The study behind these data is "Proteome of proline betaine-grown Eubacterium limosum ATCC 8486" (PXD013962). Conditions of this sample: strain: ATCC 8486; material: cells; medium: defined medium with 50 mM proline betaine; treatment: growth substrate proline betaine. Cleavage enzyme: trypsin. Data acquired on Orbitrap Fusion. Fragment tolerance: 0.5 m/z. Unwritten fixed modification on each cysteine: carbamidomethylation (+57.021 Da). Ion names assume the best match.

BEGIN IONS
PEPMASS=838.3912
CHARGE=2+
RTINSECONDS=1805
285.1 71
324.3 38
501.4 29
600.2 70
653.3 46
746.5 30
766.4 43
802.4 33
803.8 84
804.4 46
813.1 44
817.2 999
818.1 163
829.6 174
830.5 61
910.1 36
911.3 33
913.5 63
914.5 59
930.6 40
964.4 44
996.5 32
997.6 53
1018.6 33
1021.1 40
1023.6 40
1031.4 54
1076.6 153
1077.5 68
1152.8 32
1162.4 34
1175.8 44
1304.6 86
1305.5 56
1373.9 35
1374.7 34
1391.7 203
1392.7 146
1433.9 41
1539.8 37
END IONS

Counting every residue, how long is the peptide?
13 residues in total.

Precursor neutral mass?
A neutral mass of 1674.768 Da follows from (m/z − 1.00728) × 2.

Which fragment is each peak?
285.1 is b2, 600.2 is b5, 653.3 is y5, 766.4 is y6, 829.6 is parent-H2O++, 913.5 is y7, 1023.6 is b8, 1076.6 is y8, 1077.5 is y8 M+1, 1304.6 is y10, 1305.5 is y10 M+1, 1391.7 is y11, 1392.7 is y11 M+1

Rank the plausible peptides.
HFSEVYFLEGYER (0.99)

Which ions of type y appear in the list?
y5, y6, y7, y8, y10 and y11.